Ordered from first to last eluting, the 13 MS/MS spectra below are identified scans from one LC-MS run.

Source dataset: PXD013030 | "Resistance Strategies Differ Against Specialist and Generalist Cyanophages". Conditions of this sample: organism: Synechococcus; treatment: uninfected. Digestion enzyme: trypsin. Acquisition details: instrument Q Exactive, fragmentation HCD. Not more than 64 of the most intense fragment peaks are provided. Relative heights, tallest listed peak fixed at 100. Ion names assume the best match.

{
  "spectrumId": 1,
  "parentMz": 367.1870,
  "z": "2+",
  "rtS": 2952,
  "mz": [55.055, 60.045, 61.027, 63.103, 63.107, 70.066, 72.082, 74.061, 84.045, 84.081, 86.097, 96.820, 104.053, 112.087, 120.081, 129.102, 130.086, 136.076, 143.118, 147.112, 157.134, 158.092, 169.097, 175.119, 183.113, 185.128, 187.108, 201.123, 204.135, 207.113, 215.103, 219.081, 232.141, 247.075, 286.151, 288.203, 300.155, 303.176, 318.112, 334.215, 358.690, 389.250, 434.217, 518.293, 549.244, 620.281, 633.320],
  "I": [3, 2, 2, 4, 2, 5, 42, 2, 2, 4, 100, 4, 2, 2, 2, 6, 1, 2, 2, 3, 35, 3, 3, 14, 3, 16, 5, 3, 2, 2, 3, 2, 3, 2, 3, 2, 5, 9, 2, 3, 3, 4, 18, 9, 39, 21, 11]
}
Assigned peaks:
175.12 y1 +R
232.14 y2 +G
303.18 y3 +A
434.22 y4 +M
549.24 y5 +D
620.28 y6 +A
185.13 b2 +LA
300.16 b3 +D
158.09 y1-NH3
286.15 y3-NH3
157.13 a2
219.08 internal DM-CO
247.08 internal DM
318.11 internal ADM
86.10 imm. L/I
104.05 imm. M
112.09 imm. R-NH3
Peptide matches:
  LADMAGR | very high, 99%
Modifications: none; Formula: C29H52N10O10S

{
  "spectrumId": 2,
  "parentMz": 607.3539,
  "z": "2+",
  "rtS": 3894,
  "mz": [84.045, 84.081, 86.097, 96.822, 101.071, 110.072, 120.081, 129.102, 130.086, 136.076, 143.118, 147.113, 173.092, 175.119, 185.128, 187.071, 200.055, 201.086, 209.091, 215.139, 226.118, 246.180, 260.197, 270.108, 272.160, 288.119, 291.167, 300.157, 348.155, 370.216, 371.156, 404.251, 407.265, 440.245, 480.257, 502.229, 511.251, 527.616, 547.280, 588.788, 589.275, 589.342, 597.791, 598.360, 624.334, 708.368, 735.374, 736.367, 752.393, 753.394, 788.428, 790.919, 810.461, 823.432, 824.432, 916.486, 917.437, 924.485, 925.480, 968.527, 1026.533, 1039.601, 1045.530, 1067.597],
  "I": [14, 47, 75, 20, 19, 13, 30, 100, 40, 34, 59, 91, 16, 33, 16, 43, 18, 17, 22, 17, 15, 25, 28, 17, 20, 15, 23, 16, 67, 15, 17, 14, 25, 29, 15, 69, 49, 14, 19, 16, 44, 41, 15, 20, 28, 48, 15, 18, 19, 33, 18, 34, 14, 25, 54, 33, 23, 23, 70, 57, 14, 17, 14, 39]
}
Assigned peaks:
147.11 y1 +K
246.18 y2 +V
404.25 y4 +SA
370.22 b7²⁺
810.46 b8 +A
968.53 b10 +SA
1067.60 b11 +V
129.10 y1-H2O
130.09 y1-NH3
440.25 b9-H2O²⁺
1039.60 a11
598.36 p-H2O²⁺
84.05 imm. Q-NH3
84.08 imm. K-NH3
86.10 imm. L/I
101.07 imm. Q
Peptide matches:
  GRGQQLVASAVK | high, 90%
Modifications: none; Formula: C51H92N18O16

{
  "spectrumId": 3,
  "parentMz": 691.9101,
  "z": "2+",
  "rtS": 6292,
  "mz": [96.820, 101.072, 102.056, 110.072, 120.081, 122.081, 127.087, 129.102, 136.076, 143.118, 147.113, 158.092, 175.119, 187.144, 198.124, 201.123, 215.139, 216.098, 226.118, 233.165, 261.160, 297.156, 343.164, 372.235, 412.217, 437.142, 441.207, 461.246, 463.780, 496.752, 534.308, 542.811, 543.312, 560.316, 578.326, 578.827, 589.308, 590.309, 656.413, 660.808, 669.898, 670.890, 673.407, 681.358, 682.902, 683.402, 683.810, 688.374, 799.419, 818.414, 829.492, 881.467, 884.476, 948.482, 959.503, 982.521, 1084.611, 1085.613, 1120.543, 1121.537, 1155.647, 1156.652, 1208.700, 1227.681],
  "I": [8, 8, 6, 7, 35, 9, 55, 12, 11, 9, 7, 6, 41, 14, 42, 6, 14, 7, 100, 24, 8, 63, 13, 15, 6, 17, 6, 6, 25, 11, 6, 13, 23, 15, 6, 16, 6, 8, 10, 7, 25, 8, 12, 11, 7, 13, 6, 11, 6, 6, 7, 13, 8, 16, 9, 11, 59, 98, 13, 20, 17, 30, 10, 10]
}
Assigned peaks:
175.12 y1 +R
656.41 y6
463.78 y8²⁺ +NR
215.14 b2 +TL
1208.70 b11
158.09 y1-NH3
187.14 a2
682.90 p-H2O²⁺
683.40 p-NH3²⁺
102.06 imm. E
Peptide matches:
  TLLENRPVTALR | high, 90%
Modifications: none; Formula: C60H107N19O18

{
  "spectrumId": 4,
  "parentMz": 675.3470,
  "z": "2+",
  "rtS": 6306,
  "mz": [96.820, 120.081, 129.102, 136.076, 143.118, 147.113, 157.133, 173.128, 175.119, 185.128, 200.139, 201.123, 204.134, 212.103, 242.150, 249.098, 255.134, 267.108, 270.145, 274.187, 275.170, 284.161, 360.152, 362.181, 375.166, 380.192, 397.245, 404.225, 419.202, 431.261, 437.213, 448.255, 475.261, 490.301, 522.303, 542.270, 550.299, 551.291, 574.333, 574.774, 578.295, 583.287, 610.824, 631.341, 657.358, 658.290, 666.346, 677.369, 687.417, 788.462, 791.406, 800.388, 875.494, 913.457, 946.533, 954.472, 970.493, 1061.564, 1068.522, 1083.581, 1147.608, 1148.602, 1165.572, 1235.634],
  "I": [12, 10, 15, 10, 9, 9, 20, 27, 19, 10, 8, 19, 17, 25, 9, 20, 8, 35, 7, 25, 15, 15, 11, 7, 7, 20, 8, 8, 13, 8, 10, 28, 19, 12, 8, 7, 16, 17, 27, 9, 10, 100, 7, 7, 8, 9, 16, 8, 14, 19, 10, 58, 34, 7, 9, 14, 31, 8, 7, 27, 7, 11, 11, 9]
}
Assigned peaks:
175.12 y1 +R
274.19 y2 +V
800.39 y7
970.49 y9 +GL
1083.58 y10 +L
610.82 y11²⁺ +H
267.11 b2 +EH
380.19 b3 +L
437.21 b4 +G
550.30 b5 +L
249.10 b2-H2O
362.18 b3-H2O
419.20 b4-H2O
522.30 a5
Peptide matches:
  EHLGLPNAEDVR | very high, 99%
Modifications: none; Formula: C57H92N18O20
Looks chimeric with: ISSNASTIVASAAR, charge 2, m/z 674.37; its peaks: b2 201.12, y4 404.23, y5 475.26, y6 574.33, y7 687.42, y8 788.46, y9 875.49, y10 946.53, y12 1147.61

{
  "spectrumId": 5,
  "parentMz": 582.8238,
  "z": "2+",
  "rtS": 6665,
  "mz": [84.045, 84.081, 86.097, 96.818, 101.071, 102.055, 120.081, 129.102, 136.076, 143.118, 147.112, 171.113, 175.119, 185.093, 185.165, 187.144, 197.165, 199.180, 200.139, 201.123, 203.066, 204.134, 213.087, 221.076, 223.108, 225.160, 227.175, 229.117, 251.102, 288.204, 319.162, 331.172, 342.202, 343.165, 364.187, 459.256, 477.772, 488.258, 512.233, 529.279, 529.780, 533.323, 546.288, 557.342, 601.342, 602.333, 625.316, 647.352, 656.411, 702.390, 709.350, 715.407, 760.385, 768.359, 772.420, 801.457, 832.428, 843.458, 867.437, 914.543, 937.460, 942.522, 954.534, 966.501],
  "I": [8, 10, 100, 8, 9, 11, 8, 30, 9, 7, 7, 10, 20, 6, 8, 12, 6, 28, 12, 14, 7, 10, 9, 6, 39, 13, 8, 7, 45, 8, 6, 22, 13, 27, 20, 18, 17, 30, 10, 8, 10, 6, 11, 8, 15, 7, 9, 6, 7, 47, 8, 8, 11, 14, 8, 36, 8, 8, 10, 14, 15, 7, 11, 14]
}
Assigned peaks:
175.12 y1 +R
488.26 y4 +GQQ
601.34 y5 +L
702.39 y6 +T
801.46 y7 +V
914.54 y8 +I
251.10 b2 +SY
364.19 b3 +I
546.29 b5-H2O
223.11 a2
143.12 internal LG-CO
171.11 internal LG
201.12 internal VT
84.05 imm. Q-NH3
86.10 imm. L/I
101.07 imm. Q
136.08 imm. Y
Peptide matches:
  SYIVTLGQQR | very high, 99%
Modifications: none; Formula: C51H85N15O16

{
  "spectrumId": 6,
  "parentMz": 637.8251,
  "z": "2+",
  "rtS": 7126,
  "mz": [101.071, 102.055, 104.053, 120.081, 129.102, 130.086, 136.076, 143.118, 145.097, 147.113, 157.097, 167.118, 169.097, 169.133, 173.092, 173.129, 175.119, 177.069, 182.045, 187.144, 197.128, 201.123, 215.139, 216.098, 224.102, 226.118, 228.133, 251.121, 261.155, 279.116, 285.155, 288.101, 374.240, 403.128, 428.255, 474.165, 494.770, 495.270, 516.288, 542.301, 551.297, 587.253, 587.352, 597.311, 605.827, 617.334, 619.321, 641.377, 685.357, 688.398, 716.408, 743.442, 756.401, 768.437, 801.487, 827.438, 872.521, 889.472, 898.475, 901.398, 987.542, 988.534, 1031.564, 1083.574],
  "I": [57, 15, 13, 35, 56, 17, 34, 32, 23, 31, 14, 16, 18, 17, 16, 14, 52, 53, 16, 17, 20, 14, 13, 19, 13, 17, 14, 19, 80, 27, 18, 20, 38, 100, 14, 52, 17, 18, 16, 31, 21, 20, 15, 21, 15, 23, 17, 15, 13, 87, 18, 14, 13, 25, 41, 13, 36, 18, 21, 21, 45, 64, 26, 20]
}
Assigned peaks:
175.12 y1 +R
617.33 y6
716.41 y7 +V
1031.56 y10 +PAF
516.29 y10²⁺
216.10 a2
102.06 imm. E
120.08 imm. F
Peptide matches:
  NEPAFVASVANR | high, 90%
Modifications: none; Formula: C55H87N17O18
Looks chimeric with: MFVAADVPAQAR, charge 2, m/z 638.33; its peaks: b2 279.12, y5 542.30, y6 641.38, y7 756.40, y8 827.44, y9 898.48

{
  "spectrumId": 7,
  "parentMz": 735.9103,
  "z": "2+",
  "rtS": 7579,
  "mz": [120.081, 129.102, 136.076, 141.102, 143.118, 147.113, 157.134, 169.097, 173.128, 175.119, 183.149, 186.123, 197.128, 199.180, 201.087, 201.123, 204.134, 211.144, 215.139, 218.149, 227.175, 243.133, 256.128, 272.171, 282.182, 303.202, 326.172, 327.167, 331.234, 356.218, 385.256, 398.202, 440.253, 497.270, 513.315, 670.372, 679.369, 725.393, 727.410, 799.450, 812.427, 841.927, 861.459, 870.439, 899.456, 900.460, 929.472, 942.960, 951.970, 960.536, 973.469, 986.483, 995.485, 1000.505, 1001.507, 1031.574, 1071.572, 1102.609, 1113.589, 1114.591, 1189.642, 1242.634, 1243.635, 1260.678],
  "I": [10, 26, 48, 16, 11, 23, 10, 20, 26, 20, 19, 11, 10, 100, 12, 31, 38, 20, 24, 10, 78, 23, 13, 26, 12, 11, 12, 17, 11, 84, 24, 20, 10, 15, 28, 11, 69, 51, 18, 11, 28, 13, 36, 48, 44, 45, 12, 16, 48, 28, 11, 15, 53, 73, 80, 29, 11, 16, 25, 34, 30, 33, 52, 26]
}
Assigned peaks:
147.11 y1 +K
218.15 y2 +A
331.23 y3 +L
861.46 y8
960.54 y9 +V
1031.57 y10 +A
1102.61 y11 +A
1189.64 y12 +S
1260.68 y13 +A
679.37 y14²⁺ +P
211.14 b2 +IP
282.18 b3 +A
440.25 b5 +SA
129.10 y1-H2O
201.12 y2-NH3
183.15 a2
256.13 internal PAS
327.17 internal PASA
398.20 internal PASAA
497.27 internal PASAAV
Peptide matches:
  IPASAAVNTTVDLAK | very high, 99%
Modifications: none; Formula: C64H111N17O22
Looks chimeric with: IIEITSSPDQPLR, charge 2, m/z 734.90; its peaks: y1 175.12, b2 227.18, b3 356.22, y3 385.26, y4 513.32, y6 725.39, y7 812.43, y8 899.46, y9 1000.51, y10 1113.59, y11 1242.63

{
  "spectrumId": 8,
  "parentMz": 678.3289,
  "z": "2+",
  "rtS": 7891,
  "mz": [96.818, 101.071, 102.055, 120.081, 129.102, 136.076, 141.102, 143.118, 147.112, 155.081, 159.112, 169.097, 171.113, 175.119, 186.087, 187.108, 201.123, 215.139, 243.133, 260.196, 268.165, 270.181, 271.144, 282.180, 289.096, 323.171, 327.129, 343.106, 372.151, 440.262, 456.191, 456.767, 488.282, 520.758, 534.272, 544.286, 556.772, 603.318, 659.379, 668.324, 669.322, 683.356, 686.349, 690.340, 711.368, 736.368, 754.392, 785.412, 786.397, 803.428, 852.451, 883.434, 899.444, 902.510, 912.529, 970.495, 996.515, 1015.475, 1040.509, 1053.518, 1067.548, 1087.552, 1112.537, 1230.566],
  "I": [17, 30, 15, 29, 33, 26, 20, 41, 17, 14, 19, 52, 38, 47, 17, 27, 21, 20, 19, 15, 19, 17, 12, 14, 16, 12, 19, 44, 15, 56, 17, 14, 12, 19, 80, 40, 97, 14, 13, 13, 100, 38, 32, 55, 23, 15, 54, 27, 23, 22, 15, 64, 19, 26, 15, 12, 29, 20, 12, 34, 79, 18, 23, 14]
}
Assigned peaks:
175.12 y1 +R
440.26 y4 +PAP
683.36 y6 +GW
754.39 y7 +A
883.43 y8 +E
996.52 y9 +L
1067.55 y10 +A
534.27 y10²⁺
289.10 b2 +QC(+57.02)
343.11 b3-NH3
456.19 b4-NH3
101.07 a1
669.32 p-H2O²⁺
102.06 imm. E
Peptide matches:
  QC(+57.02)ALEAGWPAPR | very high, 99%
Modifications: carbamidomethylation on C2; Formula: C59H90N18O17S

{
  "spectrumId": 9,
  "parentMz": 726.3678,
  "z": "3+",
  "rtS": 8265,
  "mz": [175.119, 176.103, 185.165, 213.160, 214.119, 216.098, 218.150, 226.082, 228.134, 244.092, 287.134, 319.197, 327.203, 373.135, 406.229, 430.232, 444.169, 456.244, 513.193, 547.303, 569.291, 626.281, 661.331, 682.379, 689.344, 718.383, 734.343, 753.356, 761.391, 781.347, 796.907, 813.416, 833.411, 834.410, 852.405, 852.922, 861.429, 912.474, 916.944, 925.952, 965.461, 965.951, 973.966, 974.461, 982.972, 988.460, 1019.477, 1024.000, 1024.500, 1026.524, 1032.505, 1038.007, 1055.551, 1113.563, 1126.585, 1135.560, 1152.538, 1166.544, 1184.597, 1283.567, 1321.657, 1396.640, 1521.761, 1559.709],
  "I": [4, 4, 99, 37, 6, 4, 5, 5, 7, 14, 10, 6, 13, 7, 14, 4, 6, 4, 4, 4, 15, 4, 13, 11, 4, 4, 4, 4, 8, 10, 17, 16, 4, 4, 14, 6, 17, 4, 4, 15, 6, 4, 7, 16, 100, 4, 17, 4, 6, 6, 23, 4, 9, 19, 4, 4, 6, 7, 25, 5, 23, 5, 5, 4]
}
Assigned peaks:
218.15 y2 +AK
319.20 y3 +T
406.23 y4 +S
569.29 y5 +Y
682.38 y6 +L
813.42 y7 +M
1026.52 y9 +NV
1113.56 y10 +S
1184.60 y11 +A
1321.66 y12 +H
661.33 y12²⁺
1521.76 y14 +SL
761.39 y14²⁺
796.91 y15²⁺ +A
861.43 y16²⁺ +E
925.95 y17²⁺ +E
982.97 y18²⁺ +N
1032.51 y19²⁺ +V
213.16 b2 +IV
327.20 b3 +N
456.24 b4 +E
852.92 y16-NH3²⁺
916.94 y17-H2O²⁺
973.97 y18-H2O²⁺
974.46 y18-NH3²⁺
1024.00 y19-NH3²⁺
185.17 a2
214.12 internal VN
216.10 internal NE-CO
226.08 internal NE-H2O
244.09 internal NE
373.14 internal NEE
444.17 internal NEEA
1024.50 y19-NH3²⁺+i
Peptide matches:
  IVNEEASLHASNVMLYSTAK | very high, 99%
Modifications: none; Formula: C94H153N25O32S

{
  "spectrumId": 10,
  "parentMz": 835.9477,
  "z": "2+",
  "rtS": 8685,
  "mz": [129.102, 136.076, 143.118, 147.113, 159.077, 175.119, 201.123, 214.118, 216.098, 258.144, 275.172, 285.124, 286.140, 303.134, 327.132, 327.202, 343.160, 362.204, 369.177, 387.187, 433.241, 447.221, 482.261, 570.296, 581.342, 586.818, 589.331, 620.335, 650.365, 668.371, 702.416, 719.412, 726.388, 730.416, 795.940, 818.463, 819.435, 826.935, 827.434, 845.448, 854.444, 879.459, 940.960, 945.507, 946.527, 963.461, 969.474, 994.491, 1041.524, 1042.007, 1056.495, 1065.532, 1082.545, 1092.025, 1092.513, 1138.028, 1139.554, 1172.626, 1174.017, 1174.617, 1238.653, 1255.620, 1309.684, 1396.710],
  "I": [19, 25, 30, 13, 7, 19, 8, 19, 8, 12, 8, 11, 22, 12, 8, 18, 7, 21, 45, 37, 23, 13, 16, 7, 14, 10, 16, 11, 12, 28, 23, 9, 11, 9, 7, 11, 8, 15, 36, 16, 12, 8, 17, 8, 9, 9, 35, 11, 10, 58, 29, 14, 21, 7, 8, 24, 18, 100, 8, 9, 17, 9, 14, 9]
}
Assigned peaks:
147.11 y1 +K
275.17 y2 +Q
362.20 y3 +S
433.24 y4 +A
589.33 y6 +GV
702.42 y7 +I
945.51 y9 +QD
726.39 b6
854.44 b7 +Q
969.47 b8 +D
570.30 b10²⁺ +IG
1238.65 b11 +V
1309.68 b12 +A
1396.71 b13 +S
129.10 y1-H2O
258.14 y2-NH3
1065.53 b9-NH3
826.94 p-H2O²⁺
827.43 p-NH3²⁺
286.14 internal DIG
343.16 internal DNL
Peptide matches:
  NRDNLLQDIGVASQK | very high, 99%
Modifications: none; Formula: C69H119N23O25

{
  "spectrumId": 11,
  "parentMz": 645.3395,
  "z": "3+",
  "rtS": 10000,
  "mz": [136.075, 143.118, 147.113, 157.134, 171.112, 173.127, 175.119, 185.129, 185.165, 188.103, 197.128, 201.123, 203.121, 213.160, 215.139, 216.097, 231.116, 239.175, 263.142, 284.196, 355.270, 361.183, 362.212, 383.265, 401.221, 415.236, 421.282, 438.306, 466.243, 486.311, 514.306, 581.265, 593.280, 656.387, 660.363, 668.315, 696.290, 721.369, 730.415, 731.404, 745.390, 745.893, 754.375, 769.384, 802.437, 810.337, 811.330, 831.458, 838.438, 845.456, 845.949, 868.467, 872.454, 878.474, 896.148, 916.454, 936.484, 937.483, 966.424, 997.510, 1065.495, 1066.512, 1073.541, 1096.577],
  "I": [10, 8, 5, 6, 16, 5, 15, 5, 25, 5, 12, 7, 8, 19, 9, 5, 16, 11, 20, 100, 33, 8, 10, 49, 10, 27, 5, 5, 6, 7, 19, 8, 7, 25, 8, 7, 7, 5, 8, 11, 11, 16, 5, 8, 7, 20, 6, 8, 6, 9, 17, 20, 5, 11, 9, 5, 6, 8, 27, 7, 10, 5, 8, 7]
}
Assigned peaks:
175.12 y1 +R
656.39 y5
868.47 y7 +PD
997.51 y8 +E
1096.58 y9 +V
838.44 b8
745.39 y13-H2O²⁺
721.37 b7-H2O
745.89 y13-H2O²⁺+i
Peptide matches:
  QGQLPQSVVEPDPVWVR | high, 90%
Modifications: none; Formula: C87H136N24O26

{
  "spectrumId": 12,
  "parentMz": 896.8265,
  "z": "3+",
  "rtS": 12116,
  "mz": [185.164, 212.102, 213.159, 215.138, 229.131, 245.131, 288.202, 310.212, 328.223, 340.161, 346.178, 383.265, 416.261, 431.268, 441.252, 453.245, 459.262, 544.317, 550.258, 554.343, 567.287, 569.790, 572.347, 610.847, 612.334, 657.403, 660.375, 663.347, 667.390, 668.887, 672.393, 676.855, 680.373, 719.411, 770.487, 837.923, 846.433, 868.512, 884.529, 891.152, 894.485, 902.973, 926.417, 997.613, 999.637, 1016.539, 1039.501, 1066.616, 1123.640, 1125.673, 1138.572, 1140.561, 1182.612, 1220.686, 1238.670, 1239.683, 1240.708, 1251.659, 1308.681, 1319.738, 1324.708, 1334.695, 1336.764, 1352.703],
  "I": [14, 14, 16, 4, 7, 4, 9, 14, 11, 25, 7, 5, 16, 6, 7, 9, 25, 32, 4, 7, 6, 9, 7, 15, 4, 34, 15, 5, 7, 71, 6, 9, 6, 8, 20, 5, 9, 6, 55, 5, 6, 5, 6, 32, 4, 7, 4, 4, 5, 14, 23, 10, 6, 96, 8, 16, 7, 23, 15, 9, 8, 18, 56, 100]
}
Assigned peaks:
288.20 y2 +LR
416.26 y3 +Q
544.32 y4 +Q
657.40 y5 +L
770.49 y6 +L
884.53 y7 +N
997.61 y8 +L
1125.67 y9 +Q
1336.76 y11 +PN
668.89 y11²⁺
719.41 y12²⁺ +T
1238.67 y21²⁺
213.16 b2 +VL
383.27 b4 +LG
1138.57 b10
569.79 b10²⁺
1251.66 b11 +L
1352.70 b12 +T
676.86 b12²⁺
846.43 b15²⁺ +PNQ
902.97 b16²⁺ +L
1016.54 b18²⁺ +NL
1319.74 y11-NH3
660.38 y11-NH3²⁺
1334.70 b12-H2O
837.92 b15-NH3²⁺
185.16 a2
1324.71 a12
891.15 p-NH3³⁺
212.10 internal PN
340.16 internal PNQ
453.25 internal PNQL
567.29 internal PNQLN
680.37 internal PNQLNL
Peptide matches:
  VLLGERPEEDLTPNQLNLLQQLR | very high, 99%
Modifications: none; Formula: C117H198N34O38
Looks chimeric with: LTLMIPGPTPVPESVLK, charge 2, m/z 896.52; its peaks: b2 215.14, b3 328.22, b4 459.26, b5 572.35, y6 672.39, y8 868.51, y10 1066.62, y11 1123.64, y12 1220.69

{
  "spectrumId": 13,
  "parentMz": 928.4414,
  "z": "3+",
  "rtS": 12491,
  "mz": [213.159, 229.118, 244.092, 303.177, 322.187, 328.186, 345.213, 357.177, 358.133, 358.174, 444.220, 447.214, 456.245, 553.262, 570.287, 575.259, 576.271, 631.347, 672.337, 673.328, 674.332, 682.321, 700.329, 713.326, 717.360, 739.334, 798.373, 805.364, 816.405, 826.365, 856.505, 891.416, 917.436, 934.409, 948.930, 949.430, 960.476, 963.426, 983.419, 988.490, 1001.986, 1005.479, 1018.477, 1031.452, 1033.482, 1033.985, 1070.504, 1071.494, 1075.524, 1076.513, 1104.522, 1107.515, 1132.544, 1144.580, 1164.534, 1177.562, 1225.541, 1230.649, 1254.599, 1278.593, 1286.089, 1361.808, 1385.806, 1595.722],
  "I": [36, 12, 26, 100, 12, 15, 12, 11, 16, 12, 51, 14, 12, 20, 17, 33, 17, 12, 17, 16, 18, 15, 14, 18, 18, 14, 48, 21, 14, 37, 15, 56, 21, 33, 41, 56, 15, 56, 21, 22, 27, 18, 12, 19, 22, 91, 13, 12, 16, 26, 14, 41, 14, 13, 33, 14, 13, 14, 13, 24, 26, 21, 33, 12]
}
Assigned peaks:
303.18 y2 +QR
576.27 y5 +TGD
739.33 y6 +Y
826.37 y7 +S
963.43 y8 +H
1076.51 y9 +I
1177.56 y10 +T
1278.59 y11 +T
713.33 y12²⁺ +M(+15.99)
1595.72 y14 +GL
798.37 y14²⁺
891.42 y15²⁺ +W
948.93 y16²⁺ +D
1005.48 y17²⁺ +L
1033.99 y18²⁺ +G
1107.52 y19²⁺ +F
1164.53 y20²⁺ +N
1286.09 y22²⁺ +DQ
213.16 b2 +VL
328.19 b3 +D
456.25 b4 +Q
570.29 b5 +N
717.36 b6 +F
1104.52 b19²⁺
1001.99 y18-CH4SO²⁺
1132.54 y20-CH4SO²⁺
553.26 b5-NH3
700.33 b6-NH3
229.12 internal LD
244.09 internal DQ
357.18 internal LDQ
358.13 internal DQN
949.43 y16²⁺+i
Peptide matches:
  VLDQNFGLDWGLM(+15.99)TTIHSYTGDQR | very high, 99%
Modifications: oxidation on M13; Formula: C122H183N33O40S